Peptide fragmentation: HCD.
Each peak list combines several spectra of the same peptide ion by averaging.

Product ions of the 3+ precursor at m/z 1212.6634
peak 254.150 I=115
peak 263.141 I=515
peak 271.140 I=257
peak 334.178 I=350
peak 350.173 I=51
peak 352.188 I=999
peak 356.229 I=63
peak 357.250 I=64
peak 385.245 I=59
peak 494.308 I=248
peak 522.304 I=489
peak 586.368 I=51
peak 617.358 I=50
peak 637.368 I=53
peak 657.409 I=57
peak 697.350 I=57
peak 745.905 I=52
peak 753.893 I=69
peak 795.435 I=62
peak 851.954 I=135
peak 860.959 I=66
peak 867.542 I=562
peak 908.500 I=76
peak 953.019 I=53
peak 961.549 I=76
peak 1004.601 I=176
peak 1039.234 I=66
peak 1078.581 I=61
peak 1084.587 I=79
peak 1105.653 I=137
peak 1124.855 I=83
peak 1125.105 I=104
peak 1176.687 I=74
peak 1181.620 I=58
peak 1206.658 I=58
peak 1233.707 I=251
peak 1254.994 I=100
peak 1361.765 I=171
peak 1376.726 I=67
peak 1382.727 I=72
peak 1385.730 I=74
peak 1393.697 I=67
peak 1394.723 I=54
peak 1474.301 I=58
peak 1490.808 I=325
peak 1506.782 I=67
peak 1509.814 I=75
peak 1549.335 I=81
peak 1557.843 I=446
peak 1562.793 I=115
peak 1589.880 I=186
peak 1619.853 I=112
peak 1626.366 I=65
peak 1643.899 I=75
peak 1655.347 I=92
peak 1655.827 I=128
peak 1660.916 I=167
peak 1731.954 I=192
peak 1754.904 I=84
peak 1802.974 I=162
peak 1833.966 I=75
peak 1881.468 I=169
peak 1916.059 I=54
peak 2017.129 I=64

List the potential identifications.
VTAIHPATGISESELLTLAAAVEQGATHPLAQAIVR (prob. 99%)

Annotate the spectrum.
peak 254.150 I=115 [b3-H2O]
peak 263.141 I=515 [unknown]
peak 271.140 I=257 [int AQA]
peak 334.178 I=350 [unknown]
peak 350.173 I=51 [unknown]
peak 352.188 I=999 [unknown]
peak 356.229 I=63 [unknown]
peak 357.250 I=64 [a4]
peak 385.245 I=59 [b4]
peak 494.308 I=248 [a5]
peak 522.304 I=489 [b5]
peak 586.368 I=51 [y5]
peak 617.358 I=50 [y12 2+]
peak 637.368 I=53 [unknown]
peak 657.409 I=57 [y6]
peak 697.350 I=57 [b14 2+]
peak 745.905 I=52 [y14 2+]
peak 753.893 I=69 [b15 2+]
peak 795.435 I=62 [y15 2+]
peak 851.954 I=135 [b17-H2O 2+]
peak 860.959 I=66 [b17 2+]
peak 867.542 I=562 [y8]
peak 908.500 I=76 [b18-H2O 2+]
peak 953.019 I=53 [b19 2+]
peak 961.549 I=76 [b10]
peak 1004.601 I=176 [y9]
peak 1039.234 I=66 [unknown]
peak 1078.581 I=61 [unknown]
peak 1084.587 I=79 [unknown]
peak 1105.653 I=137 [y10]
peak 1124.855 I=83 [unknown]
peak 1125.105 I=104 [unknown]
peak 1176.687 I=74 [y11]
peak 1181.620 I=58 [unknown]
peak 1206.658 I=58 [parent-H2O 3+]
peak 1233.707 I=251 [y12]
peak 1254.994 I=100 [unknown]
peak 1361.765 I=171 [y13]
peak 1376.726 I=67 [unknown]
peak 1382.727 I=72 [unknown]
peak 1385.730 I=74 [unknown]
peak 1393.697 I=67 [b14]
peak 1394.723 I=54 [b14 M+1]
peak 1474.301 I=58 [unknown]
peak 1490.808 I=325 [y14]
peak 1506.782 I=67 [b15]
peak 1509.814 I=75 [unknown]
peak 1549.335 I=81 [y31-NH3 2+]
peak 1557.843 I=446 [y31 2+]
peak 1562.793 I=115 [unknown]
peak 1589.880 I=186 [y15]
peak 1619.853 I=112 [b16]
peak 1626.366 I=65 [y32 2+]
peak 1643.899 I=75 [y16-NH3]
peak 1655.347 I=92 [unknown]
peak 1655.827 I=128 [unknown]
peak 1660.916 I=167 [y16]
peak 1731.954 I=192 [y17]
peak 1754.904 I=84 [unknown]
peak 1802.974 I=162 [y18]
peak 1833.966 I=75 [unknown]
peak 1881.468 I=169 [unknown]
peak 1916.059 I=54 [y19]
peak 2017.129 I=64 [y20]

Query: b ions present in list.
b4, b5, b10, b14, b15, b16, b17 and b19.

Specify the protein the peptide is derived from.
Zinc/cadmium/lead-transporting P-type ATPase (zntA, P37617), residues 448 to 483.